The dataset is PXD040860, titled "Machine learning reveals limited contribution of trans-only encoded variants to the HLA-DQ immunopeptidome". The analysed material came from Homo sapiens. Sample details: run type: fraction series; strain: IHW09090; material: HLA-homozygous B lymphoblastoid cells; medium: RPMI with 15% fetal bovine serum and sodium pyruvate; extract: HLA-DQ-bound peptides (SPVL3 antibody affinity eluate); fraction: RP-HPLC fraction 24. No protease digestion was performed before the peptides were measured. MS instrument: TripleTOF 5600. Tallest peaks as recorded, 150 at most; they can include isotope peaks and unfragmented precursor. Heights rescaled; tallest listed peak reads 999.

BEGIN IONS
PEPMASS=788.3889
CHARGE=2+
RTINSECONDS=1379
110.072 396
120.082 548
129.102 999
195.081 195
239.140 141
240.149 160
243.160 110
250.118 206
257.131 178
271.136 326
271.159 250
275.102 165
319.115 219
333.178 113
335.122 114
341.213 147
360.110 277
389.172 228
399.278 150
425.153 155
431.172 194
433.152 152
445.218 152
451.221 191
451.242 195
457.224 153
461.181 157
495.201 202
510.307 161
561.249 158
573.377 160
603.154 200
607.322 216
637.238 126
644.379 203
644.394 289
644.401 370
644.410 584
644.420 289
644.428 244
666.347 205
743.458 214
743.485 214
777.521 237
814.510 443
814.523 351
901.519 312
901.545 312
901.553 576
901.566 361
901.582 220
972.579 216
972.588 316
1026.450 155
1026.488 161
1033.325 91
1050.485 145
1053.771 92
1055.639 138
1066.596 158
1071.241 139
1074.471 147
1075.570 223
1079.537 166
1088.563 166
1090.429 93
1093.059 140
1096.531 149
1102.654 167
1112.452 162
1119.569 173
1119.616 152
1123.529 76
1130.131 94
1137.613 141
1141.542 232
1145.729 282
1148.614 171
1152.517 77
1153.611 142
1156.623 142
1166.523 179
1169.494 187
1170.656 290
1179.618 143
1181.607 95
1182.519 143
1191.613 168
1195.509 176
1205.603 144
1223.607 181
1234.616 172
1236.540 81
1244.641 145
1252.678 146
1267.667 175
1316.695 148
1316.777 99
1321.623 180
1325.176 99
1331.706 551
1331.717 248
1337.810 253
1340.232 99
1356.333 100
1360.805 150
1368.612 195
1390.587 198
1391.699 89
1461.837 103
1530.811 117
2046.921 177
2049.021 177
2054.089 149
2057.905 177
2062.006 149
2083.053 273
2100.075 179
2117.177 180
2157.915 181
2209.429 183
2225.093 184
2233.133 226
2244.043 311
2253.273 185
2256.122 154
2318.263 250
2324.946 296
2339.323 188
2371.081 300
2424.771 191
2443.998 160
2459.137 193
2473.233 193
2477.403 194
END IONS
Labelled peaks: y5+ (573.377) | y6+ (644.410) | y7+ (743.485) | y8+ (814.510) | y9+ (901.545) | y10+ (972.588) | y11+ (1119.616) | y13+ (1331.706) | y13++ (666.347) | y12-CH4SO+ (1170.656) | b12-CH4SO+ (1123.529) | b12-H2O+ (1169.494)
Sequences that fit: {"EDPDM[Oxidation]ASAVAAIRTL": 0.90}
Modifications: oxidation on M5
Molecular formula: C65H110N18O25S
Calculated monoisotopic mass: 1574.7610 Da
Mass error: +1.4 ppm
Share of listed intensity explained: 13%
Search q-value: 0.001
Protein: Translation initiation factor eIF2B subunit alpha (EIF2B1, Q14232)
Protein positions: 16-30
Taxon: Homo sapiens
Precursor neutral mass: 1574.763 Da